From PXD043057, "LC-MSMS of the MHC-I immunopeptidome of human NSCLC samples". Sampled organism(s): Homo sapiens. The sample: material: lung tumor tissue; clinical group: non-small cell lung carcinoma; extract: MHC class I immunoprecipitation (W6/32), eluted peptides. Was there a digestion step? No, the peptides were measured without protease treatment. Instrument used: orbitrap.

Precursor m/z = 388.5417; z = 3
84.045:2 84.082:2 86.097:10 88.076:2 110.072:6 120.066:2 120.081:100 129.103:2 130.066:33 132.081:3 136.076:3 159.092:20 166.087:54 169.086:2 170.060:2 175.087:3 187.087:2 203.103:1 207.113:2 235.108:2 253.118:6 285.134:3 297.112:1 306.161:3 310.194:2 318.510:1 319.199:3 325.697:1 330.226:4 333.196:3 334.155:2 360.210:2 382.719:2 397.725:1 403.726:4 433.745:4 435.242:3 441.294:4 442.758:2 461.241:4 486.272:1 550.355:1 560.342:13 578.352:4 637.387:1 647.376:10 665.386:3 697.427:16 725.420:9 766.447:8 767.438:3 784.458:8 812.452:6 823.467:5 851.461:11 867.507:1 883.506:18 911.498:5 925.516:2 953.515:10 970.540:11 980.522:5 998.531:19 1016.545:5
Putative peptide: RVGKHFWSF
Certainty: 0.99
Chemical formula: C57H78N16O11
Monoisotopic mass: 1162.6036 Da
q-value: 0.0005
Organism: Homo sapiens
Stretches of unproven order: R1-K4
Labelled peaks: 84.082 K-NH3 immonium | 110.072 H immonium | 120.081 F immonium | 159.092 W immonium | 166.087 y1 | 235.108 y2-H2O | 253.118 y2 | 285.134 internal HF | 306.161 internal FW-CO | 334.155 internal FW | 441.294 b4 | 550.355 a5 | 560.342 b5-H2O | 578.352 b5 | 697.427 a6 | 725.420 b6 | 883.506 a7 | 911.498 b7 | 970.540 a8 | 980.522 b8-H2O | 998.531 b8